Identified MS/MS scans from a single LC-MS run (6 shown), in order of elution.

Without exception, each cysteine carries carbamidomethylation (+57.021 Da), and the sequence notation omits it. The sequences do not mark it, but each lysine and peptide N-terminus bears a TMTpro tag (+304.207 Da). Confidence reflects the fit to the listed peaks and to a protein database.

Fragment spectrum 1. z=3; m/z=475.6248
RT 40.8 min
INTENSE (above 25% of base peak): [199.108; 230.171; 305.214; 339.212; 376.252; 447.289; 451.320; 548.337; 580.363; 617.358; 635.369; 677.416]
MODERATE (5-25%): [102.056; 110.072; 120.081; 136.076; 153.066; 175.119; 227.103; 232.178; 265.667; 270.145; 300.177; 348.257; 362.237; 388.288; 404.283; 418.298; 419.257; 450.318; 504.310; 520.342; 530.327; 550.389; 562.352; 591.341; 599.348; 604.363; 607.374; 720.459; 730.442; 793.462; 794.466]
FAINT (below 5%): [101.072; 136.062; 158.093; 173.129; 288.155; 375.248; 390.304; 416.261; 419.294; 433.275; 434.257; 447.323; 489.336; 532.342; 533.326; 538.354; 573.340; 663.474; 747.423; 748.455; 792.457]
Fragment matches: y(1) 451.320 | y(2) 580.363 | y(3) 677.416 | y(3)^2 339.212 | b(1) 376.252 | b(2) 447.289 | b(3) 548.337 | b(4) 635.369 | b(5) 748.455 | y(2)-H2O 562.352 | b(3)-H2O 530.327 | b(4)-H2O 617.358 | b(5)-H2O 730.442 | a(1) 348.257 | a(2) 419.294 | a(3) 520.342 | a(4) 607.374 | a(5) 720.459 | internal PE-CO 199.108 | internal PE 227.103 | imm(E) 102.056 | intact tag 305.214
Matches:
1. AATSLPEK, very strong
Modifications: only the fixed ones
Matched intensity: 71%
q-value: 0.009
Neutral mass: 1423.853 Da
Stretches of unproven order: none

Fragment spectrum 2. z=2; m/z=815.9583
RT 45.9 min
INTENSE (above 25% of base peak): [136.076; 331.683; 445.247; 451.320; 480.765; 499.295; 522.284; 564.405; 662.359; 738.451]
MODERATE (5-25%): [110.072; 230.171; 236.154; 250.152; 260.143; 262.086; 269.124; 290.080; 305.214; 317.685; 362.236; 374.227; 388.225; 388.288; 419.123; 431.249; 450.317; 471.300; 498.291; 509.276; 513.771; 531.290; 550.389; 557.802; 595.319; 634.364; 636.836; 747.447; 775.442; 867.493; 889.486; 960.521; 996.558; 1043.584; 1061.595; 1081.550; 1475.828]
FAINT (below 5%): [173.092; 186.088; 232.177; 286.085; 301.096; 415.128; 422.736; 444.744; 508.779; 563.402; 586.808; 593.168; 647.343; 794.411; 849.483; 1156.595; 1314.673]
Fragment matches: y(1) 451.320 | y(2) 550.389 | b(3) 647.343 | b(4) 794.411 | intact tag 305.214
Matches:
1. NNNFTADVK, strong
Modifications: only the fixed ones
Matched intensity: 13%
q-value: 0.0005
Neutral mass: 1629.902 Da
Stretches of unproven order: N1-N3, T5-D7

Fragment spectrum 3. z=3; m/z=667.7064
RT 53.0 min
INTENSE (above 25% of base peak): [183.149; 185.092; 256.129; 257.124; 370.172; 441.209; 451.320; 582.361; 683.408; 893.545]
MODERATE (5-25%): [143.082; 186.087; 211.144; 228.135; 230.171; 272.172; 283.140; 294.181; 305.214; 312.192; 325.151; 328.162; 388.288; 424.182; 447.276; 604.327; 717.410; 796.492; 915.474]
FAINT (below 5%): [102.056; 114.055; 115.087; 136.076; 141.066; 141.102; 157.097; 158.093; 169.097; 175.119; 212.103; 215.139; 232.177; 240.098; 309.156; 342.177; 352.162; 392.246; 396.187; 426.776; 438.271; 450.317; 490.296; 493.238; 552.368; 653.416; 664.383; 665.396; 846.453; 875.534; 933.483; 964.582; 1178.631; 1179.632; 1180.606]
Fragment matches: y(1) 451.320 | y(2) 552.368 | y(3) 653.416 | b(1) 392.246 | b(3) 604.327 | b(4) 717.410 | b(5) 846.453 | b(6) 933.483 | b(6)-H2O 915.474 | imm(E) 102.056 | intact tag 305.214
Matches:
1. SPDLESIGSGTTTK, strong
Modifications: only the fixed ones
Matched intensity: 13%
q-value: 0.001
Neutral mass: 2000.097 Da
Stretches of unproven order: P2-D3, I7-T11

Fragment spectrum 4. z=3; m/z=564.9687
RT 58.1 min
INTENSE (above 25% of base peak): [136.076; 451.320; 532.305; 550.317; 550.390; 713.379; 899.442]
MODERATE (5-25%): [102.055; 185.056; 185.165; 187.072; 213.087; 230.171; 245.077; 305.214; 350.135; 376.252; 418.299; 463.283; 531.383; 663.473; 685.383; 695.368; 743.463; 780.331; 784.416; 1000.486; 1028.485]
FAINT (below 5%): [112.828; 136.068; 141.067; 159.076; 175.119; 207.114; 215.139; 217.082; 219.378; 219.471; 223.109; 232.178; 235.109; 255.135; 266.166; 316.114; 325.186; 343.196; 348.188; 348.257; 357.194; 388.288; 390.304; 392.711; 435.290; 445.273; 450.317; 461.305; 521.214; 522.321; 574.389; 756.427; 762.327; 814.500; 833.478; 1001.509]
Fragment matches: y(1) 175.119 | y(4) 521.214 | y(7) 780.331 | b(1) 418.299 | b(2) 531.383 | b(4) 743.463 | b(5) 814.500 | y(7)-H2O 762.327 | a(1) 390.304 | imm(E) 102.055 | intact tag 305.214
Matches:
1. LLPDAVGTTCGER, strong
Modifications: only the fixed ones
Matched intensity: 10%
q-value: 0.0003
Neutral mass: 1691.884 Da
Stretches of unproven order: P3-D4, G7-T9, C10-E12

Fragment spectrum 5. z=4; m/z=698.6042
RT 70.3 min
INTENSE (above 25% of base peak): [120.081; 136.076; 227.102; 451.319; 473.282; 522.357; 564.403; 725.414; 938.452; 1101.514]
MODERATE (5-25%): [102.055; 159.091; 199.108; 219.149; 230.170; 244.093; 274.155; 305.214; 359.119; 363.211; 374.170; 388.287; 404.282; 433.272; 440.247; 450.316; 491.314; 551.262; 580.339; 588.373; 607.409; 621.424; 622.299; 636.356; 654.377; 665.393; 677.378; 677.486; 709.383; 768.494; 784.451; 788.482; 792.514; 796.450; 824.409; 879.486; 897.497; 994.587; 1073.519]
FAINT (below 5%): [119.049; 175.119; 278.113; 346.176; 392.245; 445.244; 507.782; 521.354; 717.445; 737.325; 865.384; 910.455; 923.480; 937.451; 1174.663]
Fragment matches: y(1) 451.319 | y(2) 588.373 | y(7) 1174.663 | y(8)^2 636.356 | b(3) 622.299 | b(4) 737.325 | b(5) 865.384 | y(9)-NH3^2 677.378 | a(1) 392.245 | imm(E) 102.055 | imm(W) 159.091 | intact tag 305.214
Matches:
1. DSDDQNAAWNVPLEACIHK, strong
Modifications: only the fixed ones
Matched intensity: 17%
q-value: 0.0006
Neutral mass: 2790.388 Da
Stretches of unproven order: D1-D3, N6-V11, L13-I17
Probably co-isolated: QFEDNYPEFVAK (3+), giving y(2) 522.357 | b(2) 580.339 | y(3) 621.424 | b(3) 709.383 | y(4) 768.494 | b(4) 824.409 | b(5) 938.452 | y(6) 994.587 | b(6) 1101.514

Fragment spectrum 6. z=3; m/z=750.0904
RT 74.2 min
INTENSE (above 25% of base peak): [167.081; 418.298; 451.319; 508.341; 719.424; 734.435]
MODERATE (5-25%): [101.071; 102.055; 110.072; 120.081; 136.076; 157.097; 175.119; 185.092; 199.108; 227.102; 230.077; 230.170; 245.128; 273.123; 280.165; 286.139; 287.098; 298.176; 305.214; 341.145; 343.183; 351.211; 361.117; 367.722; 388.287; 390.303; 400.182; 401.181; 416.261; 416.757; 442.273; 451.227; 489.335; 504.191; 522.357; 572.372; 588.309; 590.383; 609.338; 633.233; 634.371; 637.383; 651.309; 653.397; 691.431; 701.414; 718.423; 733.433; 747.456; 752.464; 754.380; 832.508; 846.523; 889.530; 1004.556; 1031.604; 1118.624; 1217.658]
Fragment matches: y(1) 451.319 | y(2) 508.341 | y(3) 637.383 | y(4) 734.435 | y(4)^2 367.722 | y(7) 1031.604 | b(1) 418.298 | b(2) 489.335 | b(3) 590.383 | b(4) 719.424 | b(5) 832.508 | b(6) 889.530 | b(7) 1004.556 | b(9) 1217.658 | b(3)-H2O 572.372 | b(4)-H2O 701.414 | a(1) 390.303 | a(4) 691.431 | internal PS-CO 157.097 | internal PS-H2O 167.081 | internal PS 185.092 | internal PE-CO 199.108 | internal PE 227.102 | internal DN 230.077 | internal PSL-H2O 280.165 | internal LGD 286.139 | internal GDN 287.098 | internal PSL 298.176 | internal LGDN 400.182 | imm(E) 102.055 | intact tag 305.214
Matches:
1. LATELGDNVPSLPEGK, strong
Modifications: only the fixed ones
Matched intensity: 65%
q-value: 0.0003
Neutral mass: 2247.249 Da
Stretches of unproven order: N8-V9, P10-L12
Probably co-isolated: EVTIVNTGTVLQVGDGIAR (3+), giving y(1) 175.119 | y(4) 416.261 | y(6) 588.309 | b(3) 634.371 | b(4) 747.456 | b(5) 846.523

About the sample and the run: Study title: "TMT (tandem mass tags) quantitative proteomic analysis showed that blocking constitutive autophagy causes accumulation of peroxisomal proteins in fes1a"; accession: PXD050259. Species sampled: Arabidopsis thaliana. Conditions of this sample: material: seedlings; medium: MS solid medium. Digestion protease: trypsin. Tandem mass spectra were obtained on Q Exactive HF by means of HCD fragmentation.